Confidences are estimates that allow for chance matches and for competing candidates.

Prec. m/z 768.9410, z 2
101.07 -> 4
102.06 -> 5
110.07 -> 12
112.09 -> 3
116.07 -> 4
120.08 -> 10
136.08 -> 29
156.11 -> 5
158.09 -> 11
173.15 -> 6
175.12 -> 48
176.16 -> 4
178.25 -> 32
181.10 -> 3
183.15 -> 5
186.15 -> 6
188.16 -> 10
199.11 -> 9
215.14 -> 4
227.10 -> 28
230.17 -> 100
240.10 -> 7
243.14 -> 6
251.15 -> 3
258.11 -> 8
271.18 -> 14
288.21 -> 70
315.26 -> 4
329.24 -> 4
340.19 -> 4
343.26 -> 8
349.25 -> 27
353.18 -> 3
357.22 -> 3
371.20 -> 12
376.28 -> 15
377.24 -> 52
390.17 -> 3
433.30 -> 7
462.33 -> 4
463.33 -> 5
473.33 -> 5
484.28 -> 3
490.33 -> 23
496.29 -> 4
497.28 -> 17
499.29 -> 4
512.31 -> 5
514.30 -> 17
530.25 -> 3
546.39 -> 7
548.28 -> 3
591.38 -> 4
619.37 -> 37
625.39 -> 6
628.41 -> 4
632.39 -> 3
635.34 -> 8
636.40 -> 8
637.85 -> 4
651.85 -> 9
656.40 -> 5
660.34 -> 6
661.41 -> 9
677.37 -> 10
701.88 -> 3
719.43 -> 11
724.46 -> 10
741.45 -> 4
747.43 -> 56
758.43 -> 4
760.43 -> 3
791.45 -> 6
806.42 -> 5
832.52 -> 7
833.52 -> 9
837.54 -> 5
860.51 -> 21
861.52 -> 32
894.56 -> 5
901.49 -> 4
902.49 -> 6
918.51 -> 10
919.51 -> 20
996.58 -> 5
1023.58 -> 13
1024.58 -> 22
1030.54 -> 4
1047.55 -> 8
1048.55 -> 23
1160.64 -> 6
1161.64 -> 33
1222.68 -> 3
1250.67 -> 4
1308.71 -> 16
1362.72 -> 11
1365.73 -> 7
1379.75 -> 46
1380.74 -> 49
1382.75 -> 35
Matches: {"(tmt)-FIEQIYPELR": 0.99}
Molecular formula: C70[13C]4H114N15[15N]O19; Mass error: +8.0 ppm; Explained intensity: 50%; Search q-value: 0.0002; Species: Desulfitobacterium hafniense; Order not shown by the fragments: P7-E8
Peaks accounted for: 175.12 y1, 288.21 y2, 514.30 y4, 677.37 y5, 918.51 y7, 1047.55 y8, 1160.64 y9, 377.24 b1, 490.33 b2, 619.37 b3, 747.43 b4, 860.51 b5, 1023.58 b6, 158.09 y1-NH3, 271.18 y2-NH3, 497.28 y4-NH3, 660.34 y5-NH3, 349.25 a1, 462.33 a2, 591.38 a3, 719.43 a4, 832.52 a5, 340.19 int PEL, 353.18 int IEQ-H2O, 371.20 int IEQ, 390.17 int YPE, 484.28 int IEQI, 101.07 imm Q, 102.06 imm E, 112.09 imm R-NH3, 120.08 imm F, 136.08 imm Y, 230.17 tag ion

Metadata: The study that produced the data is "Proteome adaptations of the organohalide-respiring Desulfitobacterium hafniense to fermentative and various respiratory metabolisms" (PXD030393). The sample derives from Desulfitobacterium hafniense DCB-2. Sample details: strain: DCB-2; material: cells; extract: OFF-Gel peptide fraction; fraction: 02. The peptides come from proteins digested with trypsin. MS/MS on Orbitrap Fusion Lumos, fragmentation by HCD.